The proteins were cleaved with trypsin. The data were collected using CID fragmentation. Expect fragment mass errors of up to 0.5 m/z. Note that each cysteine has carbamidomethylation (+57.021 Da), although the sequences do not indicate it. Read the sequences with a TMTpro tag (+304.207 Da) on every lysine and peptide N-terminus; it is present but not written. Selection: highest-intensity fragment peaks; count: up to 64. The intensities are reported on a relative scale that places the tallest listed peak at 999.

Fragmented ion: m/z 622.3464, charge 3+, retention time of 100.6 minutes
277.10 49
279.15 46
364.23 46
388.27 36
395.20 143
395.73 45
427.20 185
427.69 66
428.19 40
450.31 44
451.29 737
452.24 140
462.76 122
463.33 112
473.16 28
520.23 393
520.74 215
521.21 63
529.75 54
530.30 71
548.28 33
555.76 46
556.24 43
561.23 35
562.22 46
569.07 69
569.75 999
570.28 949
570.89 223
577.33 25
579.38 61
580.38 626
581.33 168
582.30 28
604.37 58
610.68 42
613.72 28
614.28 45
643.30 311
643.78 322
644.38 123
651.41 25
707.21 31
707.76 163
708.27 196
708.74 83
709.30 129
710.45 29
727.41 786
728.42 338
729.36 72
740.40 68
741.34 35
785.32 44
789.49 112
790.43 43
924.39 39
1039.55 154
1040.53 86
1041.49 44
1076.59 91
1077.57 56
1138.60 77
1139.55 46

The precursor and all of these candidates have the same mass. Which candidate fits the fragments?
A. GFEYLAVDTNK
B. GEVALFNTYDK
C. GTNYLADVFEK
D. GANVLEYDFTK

Answer: C
Counting the matched b and y ions gives 2 for A, 3 for B, 11 for C and 3 for D.

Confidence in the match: 0.99
Explained peaks:
y3^2 364.23
b5^2 427.20
y1 451.29
y1 M+1 452.24
b2 463.33
b7^2 520.23
b8^2 569.75
b3 577.33
y2 580.38
y2 M+1 581.33
b9^2 643.78
b10^2 708.27
y3 727.41
y3 M+1 728.42
b4 740.40
b4 M+1 741.34
b7 1039.55
b7 M+1 1040.53
b8 1138.60
b8 M+1 1139.55